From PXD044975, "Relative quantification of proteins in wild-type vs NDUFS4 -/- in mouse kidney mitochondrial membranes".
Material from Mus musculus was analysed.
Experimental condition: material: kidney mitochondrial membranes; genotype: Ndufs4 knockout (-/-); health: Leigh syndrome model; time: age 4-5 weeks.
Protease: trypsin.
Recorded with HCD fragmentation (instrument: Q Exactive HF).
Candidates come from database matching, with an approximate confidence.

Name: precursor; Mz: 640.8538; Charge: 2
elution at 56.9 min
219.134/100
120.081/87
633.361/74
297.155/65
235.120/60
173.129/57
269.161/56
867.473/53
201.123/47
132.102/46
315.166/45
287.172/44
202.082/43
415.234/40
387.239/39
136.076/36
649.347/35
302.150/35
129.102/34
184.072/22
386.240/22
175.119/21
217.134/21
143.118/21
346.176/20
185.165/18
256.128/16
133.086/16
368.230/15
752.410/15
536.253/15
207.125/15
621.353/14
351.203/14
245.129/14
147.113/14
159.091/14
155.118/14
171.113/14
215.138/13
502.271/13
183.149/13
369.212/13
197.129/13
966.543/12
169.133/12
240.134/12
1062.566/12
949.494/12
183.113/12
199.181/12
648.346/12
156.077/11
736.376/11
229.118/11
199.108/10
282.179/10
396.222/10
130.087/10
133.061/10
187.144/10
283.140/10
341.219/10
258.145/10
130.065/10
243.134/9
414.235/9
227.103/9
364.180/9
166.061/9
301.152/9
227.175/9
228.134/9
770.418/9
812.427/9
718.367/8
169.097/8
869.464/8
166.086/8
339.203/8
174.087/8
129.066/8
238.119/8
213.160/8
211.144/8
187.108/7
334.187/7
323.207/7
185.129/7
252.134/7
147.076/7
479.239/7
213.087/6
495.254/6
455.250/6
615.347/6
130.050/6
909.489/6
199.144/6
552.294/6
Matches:
* GGSLVPHPFGISL - very high
Modified residues: none; Chemical formula: C60H93N15O16; Monoisotopic mass: 1279.6925 Da; Precursor mass error: +0.4 ppm; Matched intensity: 47%; Bonds covered: 8 of 12; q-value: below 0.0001; Source protein: Low-density lipoprotein receptor-related protein 2 (Lrp2, A2ARV4); Measured neutral mass: 1279.693 Da; Specificity: one end was not made by the enzyme; Stretches of unproven order: G1-S3, P8-G10
Matched peaks: y1 = 132.102, y2 = 219.134, y6 = 633.361, y7 = 770.418, y8 = 867.473, y9 = 966.543, b3 = 202.082, b4 = 315.166, b5 = 414.235, b7 = 648.346, b10 = 949.494, b11 = 1062.566, y2-H2O = 201.123, y6-H2O = 615.347, y7-H2O = 752.410, b3-H2O = 184.072, b4-H2O = 297.155, b5-H2O = 396.222, a3 = 174.087, a4 = 287.172, a5 = 386.240, GSL-H2O internal = 240.134, GSL internal = 258.145, PFG internal = 302.150, VPH internal = 334.187, PFGI internal = 415.234, PHPF internal = 479.239, PHPFGI internal = 649.347, F immonium = 120.081